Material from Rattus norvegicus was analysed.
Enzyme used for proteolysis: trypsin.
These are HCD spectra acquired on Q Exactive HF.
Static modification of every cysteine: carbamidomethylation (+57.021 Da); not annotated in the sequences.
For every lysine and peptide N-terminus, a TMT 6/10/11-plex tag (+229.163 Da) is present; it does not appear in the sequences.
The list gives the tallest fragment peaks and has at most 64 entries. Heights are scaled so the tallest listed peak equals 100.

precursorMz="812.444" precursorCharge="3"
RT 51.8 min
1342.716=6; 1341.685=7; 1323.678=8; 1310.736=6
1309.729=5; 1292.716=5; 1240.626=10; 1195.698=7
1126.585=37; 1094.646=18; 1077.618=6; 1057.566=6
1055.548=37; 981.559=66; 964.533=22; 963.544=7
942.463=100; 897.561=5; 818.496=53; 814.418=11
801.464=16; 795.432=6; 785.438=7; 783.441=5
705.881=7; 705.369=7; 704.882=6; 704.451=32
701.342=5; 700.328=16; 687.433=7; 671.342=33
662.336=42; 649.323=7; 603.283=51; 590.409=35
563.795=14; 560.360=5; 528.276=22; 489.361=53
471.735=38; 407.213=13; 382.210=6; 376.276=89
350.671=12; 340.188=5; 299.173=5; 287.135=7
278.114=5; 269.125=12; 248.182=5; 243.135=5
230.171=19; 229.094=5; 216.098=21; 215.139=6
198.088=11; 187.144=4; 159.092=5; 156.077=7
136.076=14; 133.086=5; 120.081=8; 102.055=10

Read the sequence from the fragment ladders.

The uncharged mass of the precursor at m/z 812.444 (3+) is 2434.310 Da.

y series read C-terminus first; origin at water plus a proton (19.018):
y1 376.276: +357.258 = K(+229.16)
y2 489.361: +113.085 = L/I
y3 590.409: +101.048 = T
y4 704.451: +114.042 = N
y5 818.496: +114.045 = N
y6 981.559: +163.063 = Y
y7 1094.646: +113.087 = L/I
y8 1195.698: +101.052 = T
y9 1309.729: +114.031 = N
The last y ion falls 1125.59 short of MH+, which corresponds to unidentified residues

b ladder from the N-terminus, baseline proton = 1.007:
b 603.283: +602.276 = unidentified residues
b 942.463: +339.180 = unidentified residues
b 1055.548: +113.085 = L/I
b 1126.585: +71.037 = A
b 1240.626: +114.041 = N
b 1341.685: +101.059 = T

Partial sequence: [gap 602.276][gap 339.180]LANTLYNNTLK. Leu and Ile weigh the same, so both are written L.

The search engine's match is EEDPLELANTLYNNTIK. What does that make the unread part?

- (+229.16)-EED: calculated 602.275, observed 602.276
- PLE: calculated 339.179, observed 339.180
The peptide's calculated mass is 2434.300 Da.

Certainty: almost certain, 99%
Peak assignments: 102.055 is imm. E; 136.076 is imm. Y; 187.144 is TL-CO internal; 198.088 is NT-H2O internal; 215.139 is TL internal; 216.098 is NT internal; 229.094 is NN internal; 230.171 is cleaved tag; 243.135 is LE internal; 269.125 is ANT-H2O internal; 278.114 is YN internal; 287.135 is ANT internal; 299.173 is LAN internal; 340.188 is PLE internal; 376.276 is y1; 489.361 is y2; 590.409 is y3; 603.283 is b3; 704.451 is y4; 801.464 is y5-NH3; 818.496 is y5; 942.463 is b6; 963.544 is y6-H2O; 964.533 is y6-NH3; 981.559 is y6; 1055.548 is b7; 1077.618 is y7-NH3; 1094.646 is y7; 1126.585 is b8; 1195.698 is y8; 1240.626 is b9; 1292.716 is y9-NH3; 1309.729 is y9; 1310.736 is y9 isotope; 1341.685 is b10